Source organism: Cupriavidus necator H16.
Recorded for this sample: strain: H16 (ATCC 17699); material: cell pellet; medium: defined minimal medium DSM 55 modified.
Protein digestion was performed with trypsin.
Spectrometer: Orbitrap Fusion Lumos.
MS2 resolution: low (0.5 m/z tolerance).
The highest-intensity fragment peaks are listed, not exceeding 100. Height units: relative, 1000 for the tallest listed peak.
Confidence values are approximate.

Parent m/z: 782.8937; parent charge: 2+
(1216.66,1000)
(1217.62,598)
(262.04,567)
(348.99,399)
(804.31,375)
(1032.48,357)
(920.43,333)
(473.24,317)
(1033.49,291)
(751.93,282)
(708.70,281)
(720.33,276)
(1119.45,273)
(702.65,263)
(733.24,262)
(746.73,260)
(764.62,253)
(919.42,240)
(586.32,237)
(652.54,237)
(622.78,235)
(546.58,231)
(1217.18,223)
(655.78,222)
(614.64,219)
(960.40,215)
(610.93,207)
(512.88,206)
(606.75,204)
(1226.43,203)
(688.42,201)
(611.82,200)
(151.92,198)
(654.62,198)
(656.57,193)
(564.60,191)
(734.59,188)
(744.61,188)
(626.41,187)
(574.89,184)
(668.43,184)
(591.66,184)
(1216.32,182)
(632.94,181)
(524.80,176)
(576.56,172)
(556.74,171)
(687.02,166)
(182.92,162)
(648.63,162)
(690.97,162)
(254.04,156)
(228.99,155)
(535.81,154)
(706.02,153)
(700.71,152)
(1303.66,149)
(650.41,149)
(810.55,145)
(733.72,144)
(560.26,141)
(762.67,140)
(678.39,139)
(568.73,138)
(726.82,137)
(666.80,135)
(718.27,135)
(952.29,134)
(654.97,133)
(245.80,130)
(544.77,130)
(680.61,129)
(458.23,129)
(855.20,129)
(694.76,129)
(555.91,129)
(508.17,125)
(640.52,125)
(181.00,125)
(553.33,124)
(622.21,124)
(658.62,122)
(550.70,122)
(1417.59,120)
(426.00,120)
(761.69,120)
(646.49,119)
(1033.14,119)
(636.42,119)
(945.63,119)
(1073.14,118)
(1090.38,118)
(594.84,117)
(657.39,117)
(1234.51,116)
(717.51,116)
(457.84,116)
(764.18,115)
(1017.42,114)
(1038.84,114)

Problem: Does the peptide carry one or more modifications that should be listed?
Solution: Yes, it carries oxidation on M1.

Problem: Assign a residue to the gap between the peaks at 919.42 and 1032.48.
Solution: The peaks are 113.06 apart, matching leucine or isoleucine (L/I) with residue mass 113.08.

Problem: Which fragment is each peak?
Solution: 473.24 = y5, 586.32 = y6 +L, 804.31 = y8 +AF, 919.42 = y9 +D, 1032.48 = y10 +L, 1119.45 = y11 +S, 560.26 = y11(2+), 1216.66 = y12 +P, 1303.66 = y13 +S, 1417.59 = y14 +N, 262.04 = b2 +M(+15.99)N, 348.99 = b3 +S, 733.24 = y7 or a7

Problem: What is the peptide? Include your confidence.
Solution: M(+15.99)NSPSLDAFLAGVAR
Conf.: confident
Other candidates: n/a

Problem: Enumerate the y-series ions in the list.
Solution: y5, y6, y8, y9, y10, y11, y12, y13 and y14.